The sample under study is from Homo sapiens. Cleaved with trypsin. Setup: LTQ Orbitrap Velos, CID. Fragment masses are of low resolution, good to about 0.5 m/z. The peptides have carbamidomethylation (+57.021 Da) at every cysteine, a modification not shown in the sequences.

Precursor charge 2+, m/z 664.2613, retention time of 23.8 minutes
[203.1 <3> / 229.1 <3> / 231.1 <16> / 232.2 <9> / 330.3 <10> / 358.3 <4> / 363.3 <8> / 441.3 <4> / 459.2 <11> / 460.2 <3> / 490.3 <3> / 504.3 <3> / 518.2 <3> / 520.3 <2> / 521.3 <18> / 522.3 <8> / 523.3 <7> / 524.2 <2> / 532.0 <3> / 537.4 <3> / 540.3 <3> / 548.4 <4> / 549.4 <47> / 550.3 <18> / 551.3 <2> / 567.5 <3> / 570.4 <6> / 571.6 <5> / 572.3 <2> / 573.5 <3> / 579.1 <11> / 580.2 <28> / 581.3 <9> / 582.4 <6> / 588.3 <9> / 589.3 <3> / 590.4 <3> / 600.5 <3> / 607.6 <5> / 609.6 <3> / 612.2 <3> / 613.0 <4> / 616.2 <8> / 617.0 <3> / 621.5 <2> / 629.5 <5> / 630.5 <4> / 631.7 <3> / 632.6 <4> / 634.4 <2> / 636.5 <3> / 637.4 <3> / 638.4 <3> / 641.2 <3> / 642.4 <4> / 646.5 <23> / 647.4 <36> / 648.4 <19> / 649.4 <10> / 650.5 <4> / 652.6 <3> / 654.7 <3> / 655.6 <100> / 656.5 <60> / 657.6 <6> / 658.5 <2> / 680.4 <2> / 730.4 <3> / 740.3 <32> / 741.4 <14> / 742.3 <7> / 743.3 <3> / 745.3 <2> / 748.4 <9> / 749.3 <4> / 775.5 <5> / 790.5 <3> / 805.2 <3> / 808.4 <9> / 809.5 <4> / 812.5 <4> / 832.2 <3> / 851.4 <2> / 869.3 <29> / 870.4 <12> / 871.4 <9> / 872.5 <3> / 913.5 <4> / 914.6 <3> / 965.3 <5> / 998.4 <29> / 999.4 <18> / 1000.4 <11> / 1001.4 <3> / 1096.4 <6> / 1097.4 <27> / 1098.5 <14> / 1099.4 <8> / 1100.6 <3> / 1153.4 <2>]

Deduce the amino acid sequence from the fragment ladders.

The precursor's neutral mass is 1326.508 Da, given m/z 664.2613 and charge 2+.

y series from the C-terminal end, starting value H2O + H+ (19.018):
y2 232.2: +213.2 = a mass that would fit G + R, or N + V
y3 363.3: +131.1 = M
y4 523.3: +160.0 = C(+57.02)
y5 580.2: +56.9 = G
y6 740.3: +160.1 = C(+57.02)
y7 869.3: +129.0 = E
y8 998.4: +129.1 = E
y9 1097.4: +99.0 = V
Delta (MH+ - last y): 230.1 = a mass that would fit D + D, or E + T, or M + V

The b-ion series, read from the N-terminus, with a start of 1.007 (one proton):
b2 231.1: +230.1 = a mass that would fit D + D, or E + T, or M + V
b3 330.3: +99.2 = V
b4 459.2: +128.9 = E
b5 588.3: +129.1 = E
b6 748.4: +160.1 = C(+57.02)
b7 805.2: +56.8 = G
b8 965.3: +160.1 = C(+57.02)
b9 1096.4: +131.1 = M
b10 1153.4: +57.0 = G
Subtracting water and the last b ion from MH+: 156.1 = R

Together the steps give [230.1]VEECGCMGR, with each open stretch written as its mass.

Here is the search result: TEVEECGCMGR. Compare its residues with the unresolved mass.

The gap of 230.1 is TE, calculated 230.090.
Whole peptide: calculated 1326.500 Da, measured 1326.508.

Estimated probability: 0.99
Annotated peaks: 232.2 (y2), 363.3 (y3), 523.3 (y4), 580.2 (y5), 740.3 (y6), 869.3 (y7), 998.4 (y8), 1097.4 (y9), 549.4 (y9++), 231.1 (b2), 330.3 (b3), 459.2 (b4), 588.3 (b5), 748.4 (b6), 805.2 (b7), 965.3 (b8), 1096.4 (b9), 1153.4 (b10), 851.4 (y7-H2O), 441.3 (b4-H2O), 730.4 (b6-H2O), 203.1 (a2), 655.6 (precursor-H2O++), 460.2 (b4 isotope), 524.2 (y4 isotope), 581.3 (y5 isotope), 589.3 (b5 isotope), 741.4 (y6 isotope), 749.3 (b6 isotope), 870.4 (y7 isotope), 999.4 (y8 isotope), 1098.5 (y9 isotope)